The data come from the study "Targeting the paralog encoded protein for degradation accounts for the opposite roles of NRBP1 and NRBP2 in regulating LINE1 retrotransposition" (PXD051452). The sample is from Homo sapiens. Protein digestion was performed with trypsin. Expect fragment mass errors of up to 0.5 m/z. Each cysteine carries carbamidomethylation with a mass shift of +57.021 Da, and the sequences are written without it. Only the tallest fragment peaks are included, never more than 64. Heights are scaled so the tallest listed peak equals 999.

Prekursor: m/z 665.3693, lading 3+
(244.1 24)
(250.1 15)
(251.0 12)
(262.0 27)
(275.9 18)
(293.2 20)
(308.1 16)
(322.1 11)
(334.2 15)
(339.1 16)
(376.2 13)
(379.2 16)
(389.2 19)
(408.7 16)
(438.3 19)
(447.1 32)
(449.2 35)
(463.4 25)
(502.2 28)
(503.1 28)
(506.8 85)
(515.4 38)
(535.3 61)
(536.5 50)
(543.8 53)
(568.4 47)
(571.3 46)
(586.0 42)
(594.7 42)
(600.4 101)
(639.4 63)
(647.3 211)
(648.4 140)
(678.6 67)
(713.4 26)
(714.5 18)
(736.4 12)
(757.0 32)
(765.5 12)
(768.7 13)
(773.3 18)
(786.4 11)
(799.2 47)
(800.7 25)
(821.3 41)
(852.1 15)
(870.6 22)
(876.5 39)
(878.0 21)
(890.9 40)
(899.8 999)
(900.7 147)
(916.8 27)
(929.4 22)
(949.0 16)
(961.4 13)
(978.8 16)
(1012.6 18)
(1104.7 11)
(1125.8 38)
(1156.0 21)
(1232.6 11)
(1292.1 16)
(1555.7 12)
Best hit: [+26.0157]-VAPEEHPILLTEAPLNPK
Assignment confidence: 0.25
Close rivals: other, 0.75
Annotated peaks: [(244.1, "y2"), (506.8, "b9++"), (568.4, "y5"), (600.4, "y16+++"), (639.4, "y6"), (678.6, "b12++"), (899.8, "y16++"), (1012.6, "b9"), (1125.8, "b10")]